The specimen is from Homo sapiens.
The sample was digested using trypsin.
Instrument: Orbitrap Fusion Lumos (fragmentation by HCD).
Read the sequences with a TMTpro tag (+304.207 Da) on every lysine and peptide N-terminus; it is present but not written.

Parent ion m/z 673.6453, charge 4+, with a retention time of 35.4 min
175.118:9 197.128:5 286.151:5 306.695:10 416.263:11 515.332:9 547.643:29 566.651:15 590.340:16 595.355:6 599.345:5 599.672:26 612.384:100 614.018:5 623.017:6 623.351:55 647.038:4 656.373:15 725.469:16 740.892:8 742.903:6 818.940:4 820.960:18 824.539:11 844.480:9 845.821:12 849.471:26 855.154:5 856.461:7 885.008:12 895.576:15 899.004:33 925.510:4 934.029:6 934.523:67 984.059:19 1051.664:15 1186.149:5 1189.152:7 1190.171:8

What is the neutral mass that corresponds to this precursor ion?
2690.552 Da, obtained as 4 × (m/z − 1.00728).

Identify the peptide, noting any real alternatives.
- TTRKEQ(+0.98)TADGVAVIPVLQR (prob. 0.90)

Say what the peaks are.
y1 = 175.12 | y3 = 416.26 | y4 = 515.33 | y5 = 612.38 | y5++ = 306.70 | y6 = 725.47 | y7 = 824.54 | y8 = 895.58 | y10 = 1051.66 | b9++ = 820.96 | b9+++ = 547.64 | b10++ = 849.47 | b10+++ = 566.65 | b11++ = 899.00 | b11+++ = 599.67 | b12++ = 934.52 | b12+++ = 623.35 | b13++ = 984.06 | b13+++ = 656.37 | y2-NH3 = 286.15 | y5-NH3 = 595.36 | b12-H2O++ = 925.51 | int. PV = 197.13

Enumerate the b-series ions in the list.
b9, b10, b11, b12 and b13.

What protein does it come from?
ADP-sugar pyrophosphatase (NUDT5, Q9UKK9), residues 52 to 70.